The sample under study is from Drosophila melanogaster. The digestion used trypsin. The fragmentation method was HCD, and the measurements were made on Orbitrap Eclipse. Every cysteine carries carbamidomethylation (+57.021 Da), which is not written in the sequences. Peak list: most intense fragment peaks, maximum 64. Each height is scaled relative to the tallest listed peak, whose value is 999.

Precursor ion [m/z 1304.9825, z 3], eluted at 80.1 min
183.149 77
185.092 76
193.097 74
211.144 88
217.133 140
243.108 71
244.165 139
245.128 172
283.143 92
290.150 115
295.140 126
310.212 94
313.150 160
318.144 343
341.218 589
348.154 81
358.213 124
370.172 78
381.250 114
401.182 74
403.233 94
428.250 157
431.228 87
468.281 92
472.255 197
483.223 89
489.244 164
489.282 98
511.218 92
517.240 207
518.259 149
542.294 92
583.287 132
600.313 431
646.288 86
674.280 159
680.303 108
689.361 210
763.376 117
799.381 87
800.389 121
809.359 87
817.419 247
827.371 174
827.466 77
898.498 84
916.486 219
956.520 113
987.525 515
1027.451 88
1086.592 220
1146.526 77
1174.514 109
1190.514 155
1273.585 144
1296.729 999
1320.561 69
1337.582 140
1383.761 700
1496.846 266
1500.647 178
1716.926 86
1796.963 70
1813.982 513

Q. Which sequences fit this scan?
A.
1) YFPSQGFPSYYYPFLNQPGYLSPLVAVQFNSPPK (prob. 0.99)

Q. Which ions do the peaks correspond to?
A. y12 1296.729 | y13 1383.761 | y3 341.218 | y9 987.525 | y17 1813.982 | int PFLNQ 600.313 | int PGY 318.144 | y14 1496.846 | y7 817.419 | y10 1086.592 | y8 916.486 | y6 689.361 | int PSQGF 517.240 | int PFLN 472.255 | b12 1500.647 | b7 827.371 | int FP 245.128 | int VQFN 489.244 | int PSQ 313.150 | int PSYYY 674.280 | y4 428.250 | int PGYLS 518.259 | int FP-CO 217.133 | b11 1337.582 | y2 244.165 | int PSQ-H2O 295.140 | int PFL 358.213 | y7-NH3 800.389 | int PLVA 381.250 | b10 1174.514 | b6 680.303 | int PLV 310.212 | y5 542.294 | int PSYY 511.218 | a2 283.143 | int PL 211.144 | int PGYL 431.228 | a7 799.381 | b7-H2O 809.359 | y16 1716.926 | int PSY 348.154 | int PSQG 370.172 | int PL-CO 183.149 | a10 1146.526 | int PS 185.092 | int NQ 243.108 | y17-NH3 1796.963 | b11-NH3 1320.561

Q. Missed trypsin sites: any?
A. Zero.